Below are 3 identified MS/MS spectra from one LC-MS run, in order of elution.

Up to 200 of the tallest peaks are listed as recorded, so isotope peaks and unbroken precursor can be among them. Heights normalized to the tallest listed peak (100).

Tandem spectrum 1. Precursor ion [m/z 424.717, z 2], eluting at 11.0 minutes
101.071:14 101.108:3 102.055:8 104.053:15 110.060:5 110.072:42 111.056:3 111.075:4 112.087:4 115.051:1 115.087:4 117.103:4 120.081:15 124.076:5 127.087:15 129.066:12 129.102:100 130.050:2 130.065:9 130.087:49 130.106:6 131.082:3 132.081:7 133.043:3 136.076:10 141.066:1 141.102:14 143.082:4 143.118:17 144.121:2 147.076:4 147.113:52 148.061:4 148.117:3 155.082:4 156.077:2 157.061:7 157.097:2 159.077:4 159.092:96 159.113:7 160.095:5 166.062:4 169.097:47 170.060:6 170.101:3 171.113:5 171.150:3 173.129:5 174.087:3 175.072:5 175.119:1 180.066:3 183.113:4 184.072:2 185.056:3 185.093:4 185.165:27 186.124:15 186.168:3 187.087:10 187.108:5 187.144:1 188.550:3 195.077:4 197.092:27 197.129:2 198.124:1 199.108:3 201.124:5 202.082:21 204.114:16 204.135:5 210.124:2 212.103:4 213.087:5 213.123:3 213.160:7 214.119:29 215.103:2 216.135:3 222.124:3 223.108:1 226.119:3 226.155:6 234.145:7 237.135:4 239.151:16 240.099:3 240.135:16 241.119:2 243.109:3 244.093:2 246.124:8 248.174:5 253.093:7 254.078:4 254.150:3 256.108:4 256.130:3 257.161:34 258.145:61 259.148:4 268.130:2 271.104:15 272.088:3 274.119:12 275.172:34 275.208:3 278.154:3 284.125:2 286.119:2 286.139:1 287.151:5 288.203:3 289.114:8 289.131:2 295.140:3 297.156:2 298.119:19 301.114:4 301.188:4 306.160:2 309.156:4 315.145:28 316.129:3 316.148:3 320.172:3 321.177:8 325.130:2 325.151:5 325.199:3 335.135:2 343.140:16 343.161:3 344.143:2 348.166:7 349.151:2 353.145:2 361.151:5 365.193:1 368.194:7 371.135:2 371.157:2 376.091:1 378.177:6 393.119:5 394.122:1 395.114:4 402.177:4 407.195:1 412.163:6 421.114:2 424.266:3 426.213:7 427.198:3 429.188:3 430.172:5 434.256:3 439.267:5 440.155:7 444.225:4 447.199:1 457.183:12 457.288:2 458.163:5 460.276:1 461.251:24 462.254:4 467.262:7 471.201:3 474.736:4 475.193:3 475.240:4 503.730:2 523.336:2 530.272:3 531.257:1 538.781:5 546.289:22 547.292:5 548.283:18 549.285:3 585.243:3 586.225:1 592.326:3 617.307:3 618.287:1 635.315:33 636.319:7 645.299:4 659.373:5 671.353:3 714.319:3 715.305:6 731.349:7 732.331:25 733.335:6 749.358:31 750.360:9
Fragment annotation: 101.071 Imm-Q, 101.108 Imm-K, 129.102 y1-H2O, 130.087 y1-NH3, 147.113 y1, 148.117 y1 M+1, 159.092 Imm-W, 160.095 Imm-W M+1, 186.124 a2, 197.092 b2-NH3, 214.119 b2, 257.161 y2-H2O, 258.145 y2-NH3, 259.148 y2-NH3 M+1, 271.104 internal NSS-H2O, 275.172 y2, 284.125 b3-NH3, 289.114 internal NSS, 309.156 y5-H2O 2+, 343.140 internal SSW-H2O, 344.143 internal SSW-H2O M+1, 361.151 internal SSW, 371.157 b4-NH3, 402.177 internal SWQ, 444.225 y3-NH3, 461.251 y3, 462.254 y3 M+1, 475.193 internal NSSW, 530.272 y4-H2O, 531.257 y4-NH3, 548.283 y4, 549.285 y4 M+1, 617.307 y5-H2O, 618.287 y5-NH3, 635.315 y5, 636.319 y5 M+1, 731.349 y6-H2O, 732.331 y6-NH3, 733.335 y6-NH3 M+1, 749.358 y6, 750.360 y6 M+1
Top candidate: VNSSWQK [0.99]
PTMs: none
Species: Mus musculus
Observed mass: 847.419 Da

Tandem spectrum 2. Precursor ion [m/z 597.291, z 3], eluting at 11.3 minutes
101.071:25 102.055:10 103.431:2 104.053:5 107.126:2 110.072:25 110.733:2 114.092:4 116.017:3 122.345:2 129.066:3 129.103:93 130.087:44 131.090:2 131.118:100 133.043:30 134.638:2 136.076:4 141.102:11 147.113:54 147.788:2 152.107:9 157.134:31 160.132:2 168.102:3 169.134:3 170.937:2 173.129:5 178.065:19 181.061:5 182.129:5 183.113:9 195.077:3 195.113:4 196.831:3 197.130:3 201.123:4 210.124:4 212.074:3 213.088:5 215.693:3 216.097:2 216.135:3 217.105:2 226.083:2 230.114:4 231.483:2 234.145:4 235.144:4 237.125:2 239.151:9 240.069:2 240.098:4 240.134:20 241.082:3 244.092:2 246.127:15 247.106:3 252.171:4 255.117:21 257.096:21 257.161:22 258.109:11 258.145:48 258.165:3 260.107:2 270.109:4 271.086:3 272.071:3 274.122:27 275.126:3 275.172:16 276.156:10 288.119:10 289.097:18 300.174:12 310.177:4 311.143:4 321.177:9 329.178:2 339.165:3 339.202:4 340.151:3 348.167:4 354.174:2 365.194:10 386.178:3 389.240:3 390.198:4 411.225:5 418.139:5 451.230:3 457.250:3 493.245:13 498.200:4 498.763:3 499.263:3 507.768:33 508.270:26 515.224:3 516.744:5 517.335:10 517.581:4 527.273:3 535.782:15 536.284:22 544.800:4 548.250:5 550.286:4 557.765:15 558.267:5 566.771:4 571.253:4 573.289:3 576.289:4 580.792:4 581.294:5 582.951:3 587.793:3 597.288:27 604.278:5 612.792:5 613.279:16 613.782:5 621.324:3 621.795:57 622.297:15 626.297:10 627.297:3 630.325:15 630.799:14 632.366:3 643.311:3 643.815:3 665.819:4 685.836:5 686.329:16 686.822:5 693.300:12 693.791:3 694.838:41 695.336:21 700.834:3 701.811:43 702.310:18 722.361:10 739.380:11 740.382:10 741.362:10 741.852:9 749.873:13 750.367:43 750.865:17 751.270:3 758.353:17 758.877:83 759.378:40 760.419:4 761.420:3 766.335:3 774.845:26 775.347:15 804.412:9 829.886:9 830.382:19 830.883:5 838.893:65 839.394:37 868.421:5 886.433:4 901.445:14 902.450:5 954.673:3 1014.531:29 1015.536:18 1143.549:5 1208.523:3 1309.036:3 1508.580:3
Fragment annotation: 101.071 Imm-Q, 102.055 Imm-E, 129.103 y1-H2O, 130.087 y1-NH3, 131.090 y1-NH3 M+1, 133.043 Imm-C(cam), 147.113 y1, 246.127 a2, 257.161 y2-H2O, 258.145 y2-NH3, 258.165 y2-H2O M+1, 274.122 b2, 275.126 b2 M+1, 275.172 y2, 386.178 internal RND, 390.198 y3, 418.139 internal C[Carbamidomethyl]QE, 515.224 internal ERND, 580.792 y9 2+, 581.294 y9 2+ M+1, 597.288 precursor 3+, 621.324 y10-H2O 2+, 630.325 y10 2+, 643.311 y5-NH3, 643.815 b10 2+, 685.836 y11-H2O 2+, 686.329 y11-NH3 2+, 700.834 b11 2+, 749.873 y12-H2O 2+, 750.367 y12-NH3 2+, 750.865 y12-NH3 2+ M+1, 758.353 b12 2+, 758.877 y12 2+, 759.378 y12 2+ M+1, 829.886 y13-H2O 2+, 830.382 y13-NH3 2+, 830.883 y13-NH3 2+ M+1, 838.893 y13 2+, 839.394 y13 2+ M+1, 1143.549 y9-NH3
Top candidate: LC[Carbamidomethyl]QEVTNRERNDQK [0.99]
PTMs: carbamidomethylation on C2
Species: Mus musculus
Observed mass: 1788.851 Da

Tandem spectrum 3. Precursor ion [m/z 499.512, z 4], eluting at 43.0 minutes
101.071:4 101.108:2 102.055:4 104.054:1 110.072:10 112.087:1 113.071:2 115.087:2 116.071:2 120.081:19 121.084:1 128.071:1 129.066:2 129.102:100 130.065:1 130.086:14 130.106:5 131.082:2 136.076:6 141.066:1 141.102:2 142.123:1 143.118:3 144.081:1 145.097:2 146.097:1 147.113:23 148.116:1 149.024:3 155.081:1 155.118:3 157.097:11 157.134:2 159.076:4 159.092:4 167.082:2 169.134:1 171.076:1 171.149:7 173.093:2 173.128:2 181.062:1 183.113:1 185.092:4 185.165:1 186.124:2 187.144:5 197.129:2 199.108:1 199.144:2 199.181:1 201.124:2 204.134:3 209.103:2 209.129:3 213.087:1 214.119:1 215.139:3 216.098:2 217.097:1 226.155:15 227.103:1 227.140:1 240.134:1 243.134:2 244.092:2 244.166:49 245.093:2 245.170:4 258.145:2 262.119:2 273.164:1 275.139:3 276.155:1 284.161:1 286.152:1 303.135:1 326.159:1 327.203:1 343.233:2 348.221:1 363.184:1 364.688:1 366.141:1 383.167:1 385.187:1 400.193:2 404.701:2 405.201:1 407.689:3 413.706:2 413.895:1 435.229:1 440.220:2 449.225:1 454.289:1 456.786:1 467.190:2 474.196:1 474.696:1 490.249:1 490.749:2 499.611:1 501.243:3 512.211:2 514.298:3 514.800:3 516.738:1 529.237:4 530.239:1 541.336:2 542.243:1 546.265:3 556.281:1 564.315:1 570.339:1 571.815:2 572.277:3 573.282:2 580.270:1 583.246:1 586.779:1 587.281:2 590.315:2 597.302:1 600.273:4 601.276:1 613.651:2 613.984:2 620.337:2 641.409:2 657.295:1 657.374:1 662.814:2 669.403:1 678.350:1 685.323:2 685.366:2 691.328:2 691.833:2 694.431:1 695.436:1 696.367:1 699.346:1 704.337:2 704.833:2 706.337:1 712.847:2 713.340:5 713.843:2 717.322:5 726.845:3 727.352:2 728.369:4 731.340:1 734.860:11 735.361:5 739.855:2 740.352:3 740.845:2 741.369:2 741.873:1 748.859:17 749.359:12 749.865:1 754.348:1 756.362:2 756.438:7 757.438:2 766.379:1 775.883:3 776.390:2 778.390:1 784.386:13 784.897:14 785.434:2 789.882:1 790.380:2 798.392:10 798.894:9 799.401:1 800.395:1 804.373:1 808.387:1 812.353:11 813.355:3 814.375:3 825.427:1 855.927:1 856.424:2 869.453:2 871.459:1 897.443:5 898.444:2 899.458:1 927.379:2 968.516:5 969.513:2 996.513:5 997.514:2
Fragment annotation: 101.071 Imm-Q, 101.108 Imm-K, 102.055 Imm-E, 112.087 Imm-R-NH3, 129.102 a2, 130.086 y1-NH3, 130.106 a2 M+1, 147.113 y1, 148.116 y1 M+1, 157.097 b2, 226.155 y2-H2O, 227.140 y2-NH3, 244.166 y2, 245.170 y2 M+1, 343.233 y3, 400.193 internal NER, 413.895 y11 3+, 456.786 y8 2+, 514.298 y9 2+, 514.800 y9 2+ M+1, 529.237 internal NERE, 530.239 internal NERE M+1, 542.243 b10 2+, 556.281 b5, 571.815 y10 2+, 597.302 internal PDDRL, 613.651 y16 3+, 613.984 y16 3+ M+1, 620.337 y11 2+, 685.323 b6, 728.369 a7, 756.362 b7
Top candidate: GVNEREAPDDRLQTAVPK [0.90]
PTMs: none
Species: Mus musculus
Observed mass: 1994.019 Da

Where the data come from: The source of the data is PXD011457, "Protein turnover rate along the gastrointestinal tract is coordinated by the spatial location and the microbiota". Sample organism: Mus musculus. The sample: fraction: SAX fraction pH 11. enzyme=trypsin. The peptide ions were fragmented by HCD.